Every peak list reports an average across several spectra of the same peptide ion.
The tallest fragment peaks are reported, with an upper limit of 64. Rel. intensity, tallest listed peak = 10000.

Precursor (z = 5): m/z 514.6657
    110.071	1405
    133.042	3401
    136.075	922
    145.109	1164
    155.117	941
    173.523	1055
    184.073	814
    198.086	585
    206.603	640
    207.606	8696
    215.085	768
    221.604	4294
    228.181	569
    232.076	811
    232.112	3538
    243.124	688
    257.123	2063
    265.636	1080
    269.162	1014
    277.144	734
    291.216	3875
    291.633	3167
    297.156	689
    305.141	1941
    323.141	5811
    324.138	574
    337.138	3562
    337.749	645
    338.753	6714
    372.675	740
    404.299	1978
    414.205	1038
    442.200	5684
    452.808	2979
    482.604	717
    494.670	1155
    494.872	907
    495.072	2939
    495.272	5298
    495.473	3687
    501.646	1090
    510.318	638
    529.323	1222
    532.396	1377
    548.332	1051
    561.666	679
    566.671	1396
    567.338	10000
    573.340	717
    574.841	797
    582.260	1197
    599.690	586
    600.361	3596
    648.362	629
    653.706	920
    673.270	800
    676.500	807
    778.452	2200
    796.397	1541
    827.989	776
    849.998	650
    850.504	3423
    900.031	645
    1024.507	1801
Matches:
#1 [+144.1021]-C[+57.0215]HAC[+57.0215]VGGT[+79.9663]VVREDIDK[+144.1021]LK[+144.1021] - 99%
Elemental formula: C97[13C]9H182N30[15N]3O34PS2 | Calculated mass: 2568.2919 Da | Stretches of unproven order: V5-T8, V9-R11, I14-D15
Peaks accounted for:
110.071 → imm H
133.042 → imm C(cam)
145.109 → whole tag
221.604 → b2++
257.123 → b3++
277.144 → a1
291.216 → y1
305.141 → b1
337.138 → b4++
338.753 → y3++
404.299 → y2
414.205 → a2
442.200 → b2
452.808 → y5++
495.072 → parent-H3PO4^5
495.272 → parent-H3PO4^5 isotope
495.473 → parent-H3PO4^5 2nd isotope
501.646 → y10+++
510.318 → y6++
574.841 → y7++
673.270 → b4
676.500 → y3
850.504 → y13-H3PO4++
900.031 → y14-H3PO4++

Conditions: Taxon: Plasmodium falciparum. Fragmentation mode: HCD.